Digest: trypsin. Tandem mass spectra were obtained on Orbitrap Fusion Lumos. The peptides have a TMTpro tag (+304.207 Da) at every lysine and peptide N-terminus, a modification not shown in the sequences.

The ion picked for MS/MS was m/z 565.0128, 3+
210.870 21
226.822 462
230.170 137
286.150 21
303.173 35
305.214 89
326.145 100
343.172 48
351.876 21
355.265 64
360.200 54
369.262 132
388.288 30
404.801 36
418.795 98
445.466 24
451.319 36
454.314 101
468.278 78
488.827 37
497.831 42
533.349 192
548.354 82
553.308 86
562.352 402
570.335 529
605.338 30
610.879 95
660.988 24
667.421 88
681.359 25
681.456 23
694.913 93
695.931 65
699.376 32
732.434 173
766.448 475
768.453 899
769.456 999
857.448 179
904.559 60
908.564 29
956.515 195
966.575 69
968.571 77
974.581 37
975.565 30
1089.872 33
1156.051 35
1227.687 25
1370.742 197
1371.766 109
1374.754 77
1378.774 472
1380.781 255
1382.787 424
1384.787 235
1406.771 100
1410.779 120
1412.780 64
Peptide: KVASEPIGQR
Estimated confidence: firm, 99%
Mods: only the fixed ones
Backbone bonds with an ion: 8 of 9
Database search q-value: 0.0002
Observed mass: 1692.017 Da
Fragment assignments:
  286.150 y2-NH3+
  305.214 cleaved tag
  343.172 y3-NH3+
  360.200 y3+
  369.262 b1++
  418.795 b2++
  454.314 b3++
  488.827 b4-H2O++
  497.831 b4++
  553.308 y5-NH3+
  562.352 b5++
  570.335 y5+
  610.879 b6++
  667.421 b7++
  695.931 b8++
  699.376 y6+
  857.448 y8+
  956.515 y9+